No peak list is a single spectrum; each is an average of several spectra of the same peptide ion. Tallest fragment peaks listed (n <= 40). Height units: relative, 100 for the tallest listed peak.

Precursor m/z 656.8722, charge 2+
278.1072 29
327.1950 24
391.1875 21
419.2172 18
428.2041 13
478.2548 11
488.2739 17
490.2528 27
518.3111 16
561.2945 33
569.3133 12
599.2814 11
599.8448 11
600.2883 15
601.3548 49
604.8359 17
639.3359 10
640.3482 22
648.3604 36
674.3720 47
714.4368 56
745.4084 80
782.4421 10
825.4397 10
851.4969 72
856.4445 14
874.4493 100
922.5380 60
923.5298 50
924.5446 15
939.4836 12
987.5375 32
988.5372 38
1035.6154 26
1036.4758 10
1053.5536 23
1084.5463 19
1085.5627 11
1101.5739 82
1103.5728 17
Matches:
#1 NYIAHLLNNIK, secure
PTMs: none
Molecular formula: C60H97N17O16
Theoretical neutral mass: 1311.7299 Da
Backbone bonds with an ion: 8 of 10
Residues the ladder does not order: N9-K11
What each peak is: y4 488.2739 | y5 601.3548 | y6 714.4368 | y7 851.4969 | y8 922.5380 | y9 1035.6154 | y9++ 518.3111 | y10++ 599.8448 | b2 278.1072 | b3 391.1875 | b5 599.2814 | b7 825.4397 | b8 939.4836 | parent-NH3++ 648.3604 | y8 13C 923.5298 | y8 13C2 924.5446

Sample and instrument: In terms of species, the sample is from Zea mays. Fragmented by CID.